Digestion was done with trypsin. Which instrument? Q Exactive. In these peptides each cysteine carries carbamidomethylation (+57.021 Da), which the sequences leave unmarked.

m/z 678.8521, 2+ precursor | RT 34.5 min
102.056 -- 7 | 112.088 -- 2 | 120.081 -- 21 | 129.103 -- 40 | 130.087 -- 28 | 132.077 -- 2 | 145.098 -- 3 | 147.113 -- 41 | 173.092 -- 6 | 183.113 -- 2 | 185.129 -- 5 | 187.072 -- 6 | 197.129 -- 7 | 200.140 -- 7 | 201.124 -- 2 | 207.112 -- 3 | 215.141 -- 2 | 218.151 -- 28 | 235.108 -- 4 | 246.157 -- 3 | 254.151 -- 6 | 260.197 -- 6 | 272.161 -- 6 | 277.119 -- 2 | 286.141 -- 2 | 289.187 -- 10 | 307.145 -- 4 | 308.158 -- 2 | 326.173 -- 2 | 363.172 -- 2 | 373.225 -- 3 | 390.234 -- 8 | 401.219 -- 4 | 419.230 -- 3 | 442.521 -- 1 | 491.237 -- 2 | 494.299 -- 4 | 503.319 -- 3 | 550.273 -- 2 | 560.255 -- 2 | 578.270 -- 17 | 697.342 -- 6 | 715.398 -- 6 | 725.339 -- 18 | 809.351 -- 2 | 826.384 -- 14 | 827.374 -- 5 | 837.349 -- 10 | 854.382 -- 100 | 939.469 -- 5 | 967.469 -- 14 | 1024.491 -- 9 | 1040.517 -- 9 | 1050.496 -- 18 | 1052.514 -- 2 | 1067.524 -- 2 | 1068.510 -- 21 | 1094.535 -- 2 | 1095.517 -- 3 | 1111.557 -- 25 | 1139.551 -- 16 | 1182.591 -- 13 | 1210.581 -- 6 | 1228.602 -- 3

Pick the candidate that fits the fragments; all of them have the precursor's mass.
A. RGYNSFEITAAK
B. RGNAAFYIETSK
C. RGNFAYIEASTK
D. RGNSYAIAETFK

Answer: A

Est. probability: 0.99
Explained peaks:
147.11 y1
218.15 y2
289.19 y3
390.23 y4
503.32 y5
491.24 b4
578.27 b5
725.34 b6
363.17 b6++
854.38 b7
967.47 b8
1068.51 b9
1139.55 b10
1210.58 b11
129.10 y1-H2O
130.09 y1-NH3
200.14 y2-H2O
201.12 y2-NH3
272.16 y3-NH3
1182.59 y11-H2O
560.26 b5-H2O
837.35 b7-NH3
1050.50 b9-H2O
550.27 a5
697.34 a6
826.38 a7
939.47 a8
1040.52 a9
1111.56 a10
145.10 int(TA-CO)
173.09 int(TA)
197.13 int(IT-H2O)
207.11 int(SF-CO)
215.14 int(IT)
235.11 int(SF)
277.12 int(FE)
102.06 E immonium
112.09 R-NH3 immonium
120.08 F immonium